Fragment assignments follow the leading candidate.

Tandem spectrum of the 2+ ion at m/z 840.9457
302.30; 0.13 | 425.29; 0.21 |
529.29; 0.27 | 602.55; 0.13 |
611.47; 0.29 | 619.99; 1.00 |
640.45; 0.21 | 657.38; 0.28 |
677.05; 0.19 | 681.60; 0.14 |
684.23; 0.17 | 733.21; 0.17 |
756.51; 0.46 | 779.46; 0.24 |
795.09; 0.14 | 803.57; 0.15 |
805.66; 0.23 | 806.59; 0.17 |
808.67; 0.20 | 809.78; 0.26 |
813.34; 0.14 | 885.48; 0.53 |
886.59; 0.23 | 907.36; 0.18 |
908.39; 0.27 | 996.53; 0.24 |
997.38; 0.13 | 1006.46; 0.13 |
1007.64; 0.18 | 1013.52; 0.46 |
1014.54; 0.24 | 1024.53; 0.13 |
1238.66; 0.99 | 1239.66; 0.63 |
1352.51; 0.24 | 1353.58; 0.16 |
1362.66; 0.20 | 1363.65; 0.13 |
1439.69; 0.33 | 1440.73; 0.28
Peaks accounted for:
302.30 → y2
529.29 → y4
657.38 → y5
756.51 → y6
885.48 → y7
1013.52 → y8
1238.66 → y10
619.99 → y10²⁺
677.05 → y11²⁺
1439.69 → y12
1024.53 → b9
425.29 → b4-H2O
907.36 → b8-H2O
908.39 → b8-NH3
1006.46 → b9-H2O
1362.66 → b12-NH3
996.53 → y8-NH3 or a9
886.59 → y7 M+1
1014.54 → y8 M+1
1239.66 → y10 M+1
1363.65 → b12-NH3 M+1
1440.73 → y12 M+1
Proposed peptide: QLSNPQQEVQNIFK[+8.0142] - almost certain, 99%
Elemental formula: C67[13C]6H117N19[15N]2O24 | Calculated mass: 1679.8722 Da | Matched intensity: 69% | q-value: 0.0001 | Measured neutral mass: 1679.877 Da | Order not fixed by the main ion series: Q1-L2, P5-Q6, N11-I12, F13-K14

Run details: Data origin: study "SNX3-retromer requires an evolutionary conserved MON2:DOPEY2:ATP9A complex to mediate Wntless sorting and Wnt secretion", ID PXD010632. The origin of the sample is Homo sapiens. SILAC-labelled (light/medium/heavy) RPE-1 cells lysed in NP40 buffer; GFP nanotrap immunoisolation; pooled beads eluted in LDS buffer; SDS-PAGE separation; LC-MS/MS on LTQ Orbitrap Velos. The sample: strain: RPE-1; material: cell lysate; extract: GFP nanotrap immunoprecipitation; silac channels: GFP (light), GFP-SNX3 (medium), GFP-SNX12 (heavy). enzyme=trypsin. The peptide ions were fragmented by CID; the mass spectrometer was LTQ Orbitrap Velos. Expect fragment mass errors of up to 0.5 m/z.